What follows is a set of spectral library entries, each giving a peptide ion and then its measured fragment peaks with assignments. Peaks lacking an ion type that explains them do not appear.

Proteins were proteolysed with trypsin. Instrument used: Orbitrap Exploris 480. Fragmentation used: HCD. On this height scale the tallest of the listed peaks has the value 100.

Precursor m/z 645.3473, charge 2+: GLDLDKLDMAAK
* 104.05	10 = immonium M
* 129.10	59 = y1-18
* 130.09	31 = y1-17
* 143.12	100 = a2
* 147.11	65 = y1
* 171.11	49 = b2
* 200.14	8 = y2-18
* 201.12	19 = y2-17
* 218.15	46 = y2
* 229.12	12 = internal LD
* 286.14	91 = b3
* 289.19	16 = y3
* 344.15	8 = internal DLD
* 371.23	9 = a4
* 388.72	9 = y7^2
* 399.23	8 = b4
* 420.23	43 = y4
* 502.78	29 = y9^2
* 514.26	13 = b5
* 535.26	26 = y5
* 560.29	64 = y10^2
* 616.84	10 = y11^2
* 636.34	12 = precursor-18^2
* 648.34	41 = y6
* 755.44	13 = b7
* 776.44	47 = y7
* 870.46	36 = b8
* 891.47	77 = y8
* 1001.50	18 = b9
* 1004.55	25 = y9
* 1072.54	20 = b10
* 1119.58	52 = y10
* 1143.57	13 = b11
Posterior probability: 0.99

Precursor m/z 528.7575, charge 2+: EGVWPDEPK
* 102.06	6 = a1
* 129.10	25 = y1-18
* 159.09	58 = immonium W
* 169.06	8 = b2-18
* 187.07	18 = b2
* 244.17	25 = y2
* 286.14	6 = b3
* 342.13	9 = internal PDE
* 355.20	8 = y3-18
* 373.21	5 = y3
* 377.68	10 = y6-17^2
* 454.21	12 = b4-18
* 488.24	5 = y4
* 585.29	100 = y5
* 771.37	31 = y6
Posterior probability: 0.99